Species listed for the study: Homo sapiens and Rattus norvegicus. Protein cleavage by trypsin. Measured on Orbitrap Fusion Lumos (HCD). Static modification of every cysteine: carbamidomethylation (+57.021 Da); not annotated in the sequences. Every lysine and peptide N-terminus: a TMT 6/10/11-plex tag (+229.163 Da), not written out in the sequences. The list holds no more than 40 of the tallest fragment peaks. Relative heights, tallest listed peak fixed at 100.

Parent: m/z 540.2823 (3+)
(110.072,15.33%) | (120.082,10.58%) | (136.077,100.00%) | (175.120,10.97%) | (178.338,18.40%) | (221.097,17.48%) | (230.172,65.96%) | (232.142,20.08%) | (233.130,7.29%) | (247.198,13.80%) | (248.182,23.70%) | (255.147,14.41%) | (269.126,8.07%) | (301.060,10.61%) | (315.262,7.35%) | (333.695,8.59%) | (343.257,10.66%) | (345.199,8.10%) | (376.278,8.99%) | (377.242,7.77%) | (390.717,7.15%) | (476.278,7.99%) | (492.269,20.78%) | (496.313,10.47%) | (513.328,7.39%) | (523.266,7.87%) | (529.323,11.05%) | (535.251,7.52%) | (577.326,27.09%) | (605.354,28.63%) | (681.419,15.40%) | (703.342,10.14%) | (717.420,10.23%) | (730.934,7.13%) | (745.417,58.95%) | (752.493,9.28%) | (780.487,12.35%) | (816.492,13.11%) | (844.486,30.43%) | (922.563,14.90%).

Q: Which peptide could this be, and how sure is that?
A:
* DFLPVDPATSN[+0.9840]GR, 95%

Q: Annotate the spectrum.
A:
m/z 120.082: imm. F
m/z 175.120: y1
m/z 230.172: cleaved tag
m/z 232.142: y2
m/z 345.199: b1
m/z 492.269: b2
m/z 535.251: y5
m/z 605.354: b3
m/z 703.342: y7

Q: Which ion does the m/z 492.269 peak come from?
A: The ion b2 accounts for m/z 492.269: the first 2 residues (DF), charge 1+.